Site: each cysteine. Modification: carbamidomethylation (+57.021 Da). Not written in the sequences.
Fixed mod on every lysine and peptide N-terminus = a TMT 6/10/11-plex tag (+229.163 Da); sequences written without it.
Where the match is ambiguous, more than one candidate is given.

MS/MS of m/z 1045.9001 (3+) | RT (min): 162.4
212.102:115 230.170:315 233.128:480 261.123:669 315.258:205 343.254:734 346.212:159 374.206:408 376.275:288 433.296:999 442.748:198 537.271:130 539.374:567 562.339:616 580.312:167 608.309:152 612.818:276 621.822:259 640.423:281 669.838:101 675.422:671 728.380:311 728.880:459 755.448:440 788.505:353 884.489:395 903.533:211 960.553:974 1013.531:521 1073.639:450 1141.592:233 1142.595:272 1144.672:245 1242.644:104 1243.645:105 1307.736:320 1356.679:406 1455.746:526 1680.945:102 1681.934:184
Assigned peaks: y(1) (376.28) | y(2) (433.30) | y(3) (562.34) | y(4) (675.42) | y(5) (788.51) | y(6) (903.53) | y(7) (960.55) | y(8) (1073.64) | y(9) (1144.67) | y(10) (1307.74) | y(13) (1680.95) | b(1) (343.25) | b(3) (539.37) | b(4) (640.42) | b(5) (755.45) | b(6) (884.49) | b(7) (1013.53) | b(8) (1141.59) | b(9) (1242.64) | b(10) (1356.68) | b(11) (1455.75) | a(1) (315.26) | internal-PY-CO (233.13) | internal-PY (261.12) | internal-PYI (374.21) | internal-PYIY (537.27) | internal-PYIYA (608.31) | intact tag (230.17) | b(8) iso1 (1142.60) | b(9) iso1 (1243.65) | y(13) iso1 (1681.93)
Top candidate: IPVTDEEQTNVPYIYAIGDILEGK
Probability: 0.99
Other contenders: none
Chemical formula: C137[13C]8H229N29[15N]2O45 | Precursor mass error: -0.3 ppm | Explained intensity: 86% | Backbone bonds with an ion: 20 of 23 | Protein: Thioredoxin reductase 1, cytoplasmic (TXNRD1, A0ABI7XWG7) | Species: Felis catus | Order not fixed by the main ion series: P2-V3, P12-I14

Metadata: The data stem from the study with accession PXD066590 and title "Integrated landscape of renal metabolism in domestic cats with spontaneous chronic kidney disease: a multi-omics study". organism=Felis catus. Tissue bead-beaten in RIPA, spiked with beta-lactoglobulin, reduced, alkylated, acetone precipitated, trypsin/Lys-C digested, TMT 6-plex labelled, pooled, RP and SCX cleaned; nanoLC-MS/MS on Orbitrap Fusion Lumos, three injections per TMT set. Protein cleavage by trypsin. Acquired on Orbitrap Fusion Lumos.